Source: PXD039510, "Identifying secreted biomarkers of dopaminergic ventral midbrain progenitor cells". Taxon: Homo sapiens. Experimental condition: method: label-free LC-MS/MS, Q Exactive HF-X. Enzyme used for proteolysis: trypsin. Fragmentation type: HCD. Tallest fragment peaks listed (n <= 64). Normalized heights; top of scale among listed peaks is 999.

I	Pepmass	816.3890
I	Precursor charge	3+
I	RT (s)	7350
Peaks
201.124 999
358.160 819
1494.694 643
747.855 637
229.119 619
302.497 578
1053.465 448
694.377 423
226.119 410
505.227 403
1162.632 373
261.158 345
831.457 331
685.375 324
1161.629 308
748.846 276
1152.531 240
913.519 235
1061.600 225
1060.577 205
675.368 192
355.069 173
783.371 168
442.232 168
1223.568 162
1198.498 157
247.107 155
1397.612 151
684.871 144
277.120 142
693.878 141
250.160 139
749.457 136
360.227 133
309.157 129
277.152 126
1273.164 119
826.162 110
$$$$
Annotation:
201.12,a(2)
229.12,b(2)
261.16,y(3)
277.12,internal EF
358.16,b(3)
360.23,y(4)
442.23,internal PSSAV
505.23,b(4)
675.37,y(7)
747.86,y(15)^2+
783.37,y(16)^2+
831.46,y(9)
1053.47,y(10)
1152.53,y(11)
1223.57,y(12)
1397.61,y(14)
1494.69,y(15)
Interpretation: DIEFIYTAPSSAVC(+119.00)GVSLDVGGK (highly likely, 90%)
Molecular formula: C106H167N25O37S2
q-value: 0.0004
Protein: Metalloproteinase inhibitor 2 (TIMP2, P16035)
Taxon: Homo sapiens
Observed mass: 2446.145 Da
Stretches of unproven order: D1-I2, I5-T7, G15-V16, S17-D19, G21-K23